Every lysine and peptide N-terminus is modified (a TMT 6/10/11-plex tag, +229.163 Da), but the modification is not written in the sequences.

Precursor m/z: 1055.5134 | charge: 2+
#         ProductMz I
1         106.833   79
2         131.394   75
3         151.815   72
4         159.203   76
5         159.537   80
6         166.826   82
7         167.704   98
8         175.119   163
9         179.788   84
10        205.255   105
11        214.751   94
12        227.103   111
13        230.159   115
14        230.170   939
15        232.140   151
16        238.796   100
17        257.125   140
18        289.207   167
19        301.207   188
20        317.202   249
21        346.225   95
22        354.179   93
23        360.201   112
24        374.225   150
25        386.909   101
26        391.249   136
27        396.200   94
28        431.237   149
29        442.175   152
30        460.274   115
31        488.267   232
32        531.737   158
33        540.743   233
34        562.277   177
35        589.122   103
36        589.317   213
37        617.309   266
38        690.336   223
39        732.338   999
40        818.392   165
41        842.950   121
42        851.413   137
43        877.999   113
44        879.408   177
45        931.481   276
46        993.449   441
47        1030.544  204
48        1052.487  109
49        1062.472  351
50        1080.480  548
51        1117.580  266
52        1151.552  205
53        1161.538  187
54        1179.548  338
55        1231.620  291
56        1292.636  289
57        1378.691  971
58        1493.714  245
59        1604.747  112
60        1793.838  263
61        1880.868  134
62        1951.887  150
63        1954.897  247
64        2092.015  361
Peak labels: 175.119 is y1 +R | 232.140 is y2 +G | 360.201 is y3 +Q | 431.237 is y4 +A | 562.277 is y5 +M | 690.336 is y6 +Q | 818.392 is y7 +Q | 931.481 is y8 +I | 1030.544 is y9 +V | 1117.580 is y10 +S | 1231.620 is y11 +N | 1378.691 is y12 +F | 1493.714 is y13 +D | 1793.838 is y16 +GNE | 317.202 is b1 +S | 374.225 is b2 +G | 488.267 is b3 +N | 617.309 is b4 +E | 732.338 is b5 +D | 879.408 is b6 +F | 993.449 is b7 +N | 1080.480 is b8 +S | 1179.548 is b9 +V | 1292.636 is b10 +I | 1604.747 is y14-H2O | 1062.472 is b8-H2O | 1161.538 is b9-H2O | 289.207 is a1 | 346.225 is a2 | 460.274 is a3 | 589.317 is a4 | 851.413 is a6 | 1052.487 is a8 | 1151.552 is a9 | 257.125 is internal-QQ | 230.170 is whole tag
Leading candidate: SGNEDFNSVIQQMAQGR, 99%
PTMs: only the fixed ones
Chemical formula: C84[13C]4H141N26[15N]O31S
Theoretical neutral mass: 2109.0112 Da
Precursor error: +0.5 ppm
Share of listed intensity explained: 74%
Cleavages seen: 16 of 16
Residues whose order the peaks leave open: none

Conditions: The sample material stems from Canis lupus familiaris. The sample: strain: MDCK-II. Peptides were generated by digestion with trypsin. For these measurements the instrument was Orbitrap Fusion Lumos.